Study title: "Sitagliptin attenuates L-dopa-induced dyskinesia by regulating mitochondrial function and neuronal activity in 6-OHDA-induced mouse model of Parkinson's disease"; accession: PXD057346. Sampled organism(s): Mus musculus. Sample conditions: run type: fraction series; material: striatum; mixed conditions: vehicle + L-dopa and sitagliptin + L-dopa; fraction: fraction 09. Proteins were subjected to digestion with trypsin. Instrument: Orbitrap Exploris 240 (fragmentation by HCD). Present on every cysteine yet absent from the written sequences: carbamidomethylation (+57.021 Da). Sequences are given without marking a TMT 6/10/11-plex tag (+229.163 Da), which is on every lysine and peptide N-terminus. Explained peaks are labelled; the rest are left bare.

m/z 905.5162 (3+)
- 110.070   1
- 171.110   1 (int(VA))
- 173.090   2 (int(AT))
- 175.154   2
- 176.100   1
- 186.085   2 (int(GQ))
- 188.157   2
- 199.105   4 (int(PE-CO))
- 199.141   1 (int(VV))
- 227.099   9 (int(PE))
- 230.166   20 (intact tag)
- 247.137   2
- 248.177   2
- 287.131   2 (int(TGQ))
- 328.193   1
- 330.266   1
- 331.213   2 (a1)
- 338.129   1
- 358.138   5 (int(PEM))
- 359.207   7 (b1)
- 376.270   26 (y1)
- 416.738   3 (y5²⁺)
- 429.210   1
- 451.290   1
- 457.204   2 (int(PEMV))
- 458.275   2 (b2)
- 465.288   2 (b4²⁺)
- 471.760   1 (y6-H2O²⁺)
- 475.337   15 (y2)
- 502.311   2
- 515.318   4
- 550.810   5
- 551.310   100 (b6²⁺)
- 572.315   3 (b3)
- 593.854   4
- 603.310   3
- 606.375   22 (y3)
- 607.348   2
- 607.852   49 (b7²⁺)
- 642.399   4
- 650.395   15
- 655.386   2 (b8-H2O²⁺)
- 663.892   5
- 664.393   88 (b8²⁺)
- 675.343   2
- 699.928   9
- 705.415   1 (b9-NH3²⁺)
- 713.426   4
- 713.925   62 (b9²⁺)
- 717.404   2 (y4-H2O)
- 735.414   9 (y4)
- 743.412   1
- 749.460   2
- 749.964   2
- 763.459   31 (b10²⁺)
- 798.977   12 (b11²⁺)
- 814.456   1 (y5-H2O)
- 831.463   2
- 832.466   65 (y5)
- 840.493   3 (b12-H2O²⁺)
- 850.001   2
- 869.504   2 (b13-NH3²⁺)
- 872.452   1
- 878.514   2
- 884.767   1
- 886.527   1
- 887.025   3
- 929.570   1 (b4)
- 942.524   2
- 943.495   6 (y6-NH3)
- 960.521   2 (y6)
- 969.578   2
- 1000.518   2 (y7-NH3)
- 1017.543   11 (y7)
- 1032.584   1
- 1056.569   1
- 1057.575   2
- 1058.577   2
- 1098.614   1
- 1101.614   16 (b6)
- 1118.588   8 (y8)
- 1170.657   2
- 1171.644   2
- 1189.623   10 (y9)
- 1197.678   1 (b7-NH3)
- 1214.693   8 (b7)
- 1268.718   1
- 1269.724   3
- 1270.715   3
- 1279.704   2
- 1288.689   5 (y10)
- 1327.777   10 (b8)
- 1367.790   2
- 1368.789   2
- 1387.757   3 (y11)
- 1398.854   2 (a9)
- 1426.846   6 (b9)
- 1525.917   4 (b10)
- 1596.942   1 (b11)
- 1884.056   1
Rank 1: EVNKGDILVVATGQPEMVK
Assignment confidence: near certain, 99%
Lower-ranked matches: none found
Molecular formula: C112[13C]12H211N26[15N]3O35S
Monoisotopic mass: 2713.5657 Da
Error: -14.3 ppm
Intensity explained: 84%
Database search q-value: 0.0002
From protein: C-1-tetrahydrofolate synthase, cytoplasmic (Mthfd1, Q922D8)
Protein's organism: Mus musculus
Precursor neutral mass: 2713.527 Da